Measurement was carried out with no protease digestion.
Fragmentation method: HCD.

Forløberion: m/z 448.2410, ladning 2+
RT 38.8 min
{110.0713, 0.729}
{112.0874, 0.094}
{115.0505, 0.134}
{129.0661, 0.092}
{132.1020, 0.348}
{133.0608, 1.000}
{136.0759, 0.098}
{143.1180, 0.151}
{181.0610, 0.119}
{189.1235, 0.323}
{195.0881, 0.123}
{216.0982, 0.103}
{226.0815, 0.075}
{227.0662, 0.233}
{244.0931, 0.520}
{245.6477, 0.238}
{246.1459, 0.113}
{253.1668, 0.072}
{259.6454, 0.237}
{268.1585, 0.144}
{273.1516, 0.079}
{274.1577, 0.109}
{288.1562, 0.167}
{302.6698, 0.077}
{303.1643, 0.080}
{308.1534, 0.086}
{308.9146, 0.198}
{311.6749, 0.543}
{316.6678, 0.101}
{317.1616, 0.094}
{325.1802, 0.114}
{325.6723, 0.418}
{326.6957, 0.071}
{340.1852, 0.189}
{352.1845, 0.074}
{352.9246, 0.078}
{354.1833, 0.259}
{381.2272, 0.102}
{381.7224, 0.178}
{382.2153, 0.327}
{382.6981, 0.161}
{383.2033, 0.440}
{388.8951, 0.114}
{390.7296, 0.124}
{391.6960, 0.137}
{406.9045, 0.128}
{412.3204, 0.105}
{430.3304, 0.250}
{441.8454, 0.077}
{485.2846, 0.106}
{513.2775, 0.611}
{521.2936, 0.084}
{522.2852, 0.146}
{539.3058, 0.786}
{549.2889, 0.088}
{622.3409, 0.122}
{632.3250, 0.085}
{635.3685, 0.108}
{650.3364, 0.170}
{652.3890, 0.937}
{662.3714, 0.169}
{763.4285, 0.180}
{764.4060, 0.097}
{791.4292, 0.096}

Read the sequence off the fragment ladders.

Given a precursor m/z of 448.2410 and a charge of 2+, the neutral mass equals 894.467 Da.

The y ions, taken from the C-terminus, build up from water plus a proton (19.018):
y1 132.1020: +113.0842 = L/I
y2 189.1235: +57.0215 = G
y3 246.1459: +57.0224 = G
y4 383.2033: +137.0574 = H
y5 539.3058: +156.1025 = R
y6 652.3890: +113.0832 = L/I
Remainder from the last y ion to MH+: 243.09 = a gap that could be D + Q, or E + N, or G + W

b series, read from the N-terminus, starting from a proton (1.007):
b2 244.0931: +243.0858 = a gap that could be D + Q, or E + N, or G + W
b4 513.2775: +269.1844 = a gap that could be L/I + R
b5 650.3364: +137.0589 = H
What remains between the final b ion and the whole peptide (MH+, less water)? 227.13 = a gap that could be A + R, or L/I + N, or Q + V

These steps get as far as (243.0858 Da)LRHGGL, leaving the gaps open. Mass does not tell L from I, so L stands for either.

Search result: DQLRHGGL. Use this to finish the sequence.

243.0858: DQ, 243.086 by calculation
Its calculated mass is 894.467 Da, and the precursor gives 894.467.

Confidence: 0.99
Fragment assignments: [(132.1020, "y1+"), (189.1235, "y2+"), (246.1459, "y3+"), (383.2033, "y4+"), (539.3058, "y5+"), (652.3890, "y6+"), (326.6957, "y6++"), (390.7296, "y7++"), (244.0931, "b2+"), (513.2775, "b4+"), (650.3364, "b5+"), (325.6723, "b5++"), (354.1833, "b6++"), (382.6981, "b7++"), (635.3685, "y6-NH3+"), (763.4285, "y7-NH3+"), (382.2153, "y7-NH3++"), (226.0815, "b2-H2O+"), (227.0662, "b2-NH3+"), (632.3250, "b5-H2O+"), (316.6678, "b5-H2O++"), (317.1616, "b5-NH3++"), (216.0982, "a2+"), (485.2846, "a4+"), (622.3409, "a5+"), (115.0505, "int(GG)"), (195.0881, "int(HG)"), (110.0713, "immonium H"), (112.0874, "immonium R-NH3")]